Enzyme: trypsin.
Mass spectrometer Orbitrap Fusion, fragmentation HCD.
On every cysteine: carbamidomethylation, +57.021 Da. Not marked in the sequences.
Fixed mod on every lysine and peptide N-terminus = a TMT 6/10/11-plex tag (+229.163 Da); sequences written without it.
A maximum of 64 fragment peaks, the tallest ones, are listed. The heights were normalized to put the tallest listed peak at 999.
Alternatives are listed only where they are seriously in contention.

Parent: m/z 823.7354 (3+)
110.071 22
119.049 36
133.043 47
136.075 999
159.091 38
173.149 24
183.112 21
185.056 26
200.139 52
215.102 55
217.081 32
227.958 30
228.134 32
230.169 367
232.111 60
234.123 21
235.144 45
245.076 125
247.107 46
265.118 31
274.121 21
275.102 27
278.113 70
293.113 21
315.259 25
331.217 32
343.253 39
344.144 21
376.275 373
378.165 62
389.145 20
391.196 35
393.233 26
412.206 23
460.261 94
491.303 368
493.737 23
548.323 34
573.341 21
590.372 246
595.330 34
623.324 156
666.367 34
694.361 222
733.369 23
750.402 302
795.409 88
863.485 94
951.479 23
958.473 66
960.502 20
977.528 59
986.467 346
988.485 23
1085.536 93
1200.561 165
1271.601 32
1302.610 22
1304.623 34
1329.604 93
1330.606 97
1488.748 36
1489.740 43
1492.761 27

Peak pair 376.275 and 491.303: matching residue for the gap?
The gap comes to 115.028. The residue that fits is aspartate (D), residue mass 115.027.

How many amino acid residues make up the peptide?
16 residues.

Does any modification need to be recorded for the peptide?
No, nothing to report.

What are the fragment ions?
mz,ion
376.28,y1
491.30,y2
590.37,y3
750.40,y4
863.49,y5
977.53,y6
331.22,b1
460.26,b2
623.32,b3
694.36,b4
986.47,b6
1085.54,b7
1200.56,b8
1329.60,b9
573.34,y3-17
733.37,y4-17
960.50,y6-17
595.33,a3
666.37,a4
958.47,a6
200.14,int(NL-28)
215.10,int(VD)
217.08,int(DE-28)
228.13,int(NL)
245.08,int(DE)
265.12,int(EY-28)
274.12,int(LC)
275.10,int(EY-18)
278.11,int(YN)
293.11,int(EY)
344.14,int(VDE)
378.17,int(YVD)
391.20,int(YNL)
133.04,imm(C(cam))
136.08,imm(Y)
230.17,whole tag
1330.61,b9 M+1

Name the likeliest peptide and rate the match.
TEYAEYVDEYNLCVDK
How sure: 0.99

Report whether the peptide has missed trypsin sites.
There are none.

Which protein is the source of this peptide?
CG10912 protein (CG10912, E1UI88), residues 62 to 77 (not unique: other genes encoding it, 1).

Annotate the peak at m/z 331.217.
That peak, m/z 331.217, is b1: the first residue (T), charge 1+.